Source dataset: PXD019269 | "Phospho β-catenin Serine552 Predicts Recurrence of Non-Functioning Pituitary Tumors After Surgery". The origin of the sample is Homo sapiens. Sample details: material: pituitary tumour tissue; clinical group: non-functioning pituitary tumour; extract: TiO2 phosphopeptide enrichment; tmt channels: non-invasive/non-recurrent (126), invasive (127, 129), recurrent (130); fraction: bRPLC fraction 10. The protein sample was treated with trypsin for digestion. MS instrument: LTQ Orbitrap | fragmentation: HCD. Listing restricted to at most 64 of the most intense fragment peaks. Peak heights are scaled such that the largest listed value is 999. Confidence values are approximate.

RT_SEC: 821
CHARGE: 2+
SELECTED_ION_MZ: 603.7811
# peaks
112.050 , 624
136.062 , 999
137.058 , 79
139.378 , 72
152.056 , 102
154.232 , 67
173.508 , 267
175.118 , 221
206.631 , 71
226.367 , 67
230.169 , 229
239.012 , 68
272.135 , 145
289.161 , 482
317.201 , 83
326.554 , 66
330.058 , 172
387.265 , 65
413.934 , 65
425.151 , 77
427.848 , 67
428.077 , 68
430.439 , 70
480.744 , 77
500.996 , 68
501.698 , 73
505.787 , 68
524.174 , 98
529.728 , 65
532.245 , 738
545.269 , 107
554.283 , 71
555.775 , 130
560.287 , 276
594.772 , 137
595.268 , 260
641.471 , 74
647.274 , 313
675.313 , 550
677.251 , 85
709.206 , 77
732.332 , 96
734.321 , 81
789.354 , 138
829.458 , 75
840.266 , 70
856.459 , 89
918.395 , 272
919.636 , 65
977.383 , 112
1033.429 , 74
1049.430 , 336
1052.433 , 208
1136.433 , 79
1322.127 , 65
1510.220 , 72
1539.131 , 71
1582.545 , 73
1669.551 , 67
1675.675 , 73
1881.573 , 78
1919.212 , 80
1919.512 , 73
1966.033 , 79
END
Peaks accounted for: y1 +R (175.118) | y2 +N (289.161) | y5 +GGE (532.245) | y6 +D (647.274) | b1 +[+229.1629]-S (317.201) | b3 +QD (560.287) | b4 +D (675.313) | b5 +G (732.332) | b6 +G (789.354) | b7 +E (918.395) | y2-NH3 (272.135) | precursor-H2O++ (594.772) | precursor-NH3++ (595.268) | whole tag (230.169)
Ranked matches:
- [+229.1629]-SQDDGGENR (0.99)
Mods: a TMT 6/10/11-plex tag on the N-terminus; Molecular formula: C43[13C]4H76N15[15N]O21; Calculated mass: 1205.5475 Da; Error: +0.1 ppm; Share of listed intensity explained: 40%; Cleavages seen: 7 of 8; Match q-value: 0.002; Protein: RNA-binding protein 10 (RBM10, P98175); Residues: 22-30